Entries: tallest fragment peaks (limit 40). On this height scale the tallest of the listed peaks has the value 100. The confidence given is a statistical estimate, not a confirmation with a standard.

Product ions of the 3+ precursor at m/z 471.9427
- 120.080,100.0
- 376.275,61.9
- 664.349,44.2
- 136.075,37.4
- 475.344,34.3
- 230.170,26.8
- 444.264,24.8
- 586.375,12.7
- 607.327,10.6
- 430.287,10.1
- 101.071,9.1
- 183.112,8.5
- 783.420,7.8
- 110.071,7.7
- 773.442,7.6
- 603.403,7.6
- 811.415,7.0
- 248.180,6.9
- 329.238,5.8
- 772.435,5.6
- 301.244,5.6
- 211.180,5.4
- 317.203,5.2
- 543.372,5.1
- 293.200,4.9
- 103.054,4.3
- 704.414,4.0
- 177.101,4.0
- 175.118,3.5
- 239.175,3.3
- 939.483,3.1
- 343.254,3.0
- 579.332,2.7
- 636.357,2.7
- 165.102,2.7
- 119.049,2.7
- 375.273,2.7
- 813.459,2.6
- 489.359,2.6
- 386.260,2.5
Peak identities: y1 376.275 | y2 475.344 | y3 603.403 | b1 329.238 | b2 444.264 | b3 607.327 | b4 664.349 | b5 811.415 | b6 939.483 | y3-NH3 586.375 | a1 301.244 | a3 579.332 | a4 636.357 | a5 783.420 | imm(Q) 101.071 | imm(F) 120.080 | imm(Y) 136.075 | cleaved tag 230.170
Match: [+229.1629]-VDYGFQVK[+229.1629] (99%)
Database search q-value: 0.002 | Neutral mass: 1412.806 Da | Order not fixed by the main ion series: none

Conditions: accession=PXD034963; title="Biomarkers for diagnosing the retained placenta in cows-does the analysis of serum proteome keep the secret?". The origin of the sample is Bos taurus. The study asked whether the serum proteome of dairy cows reveals biomarkers of retained placenta. Serum collected 12-24 h after calving from 9 cows with retained placenta and 6 with physiologic puerperium was compared by TMT-labelled LC-MS/MS, with each run holding five samples plus a pooled internal standard. The sample: material: serum; time: 12-24 h after calving; mixed groups: retained placenta and physiologic puerperium samples plus pooled internal standard. The digesting enzyme was trypsin. Tandem mass spectra were obtained on Q Exactive.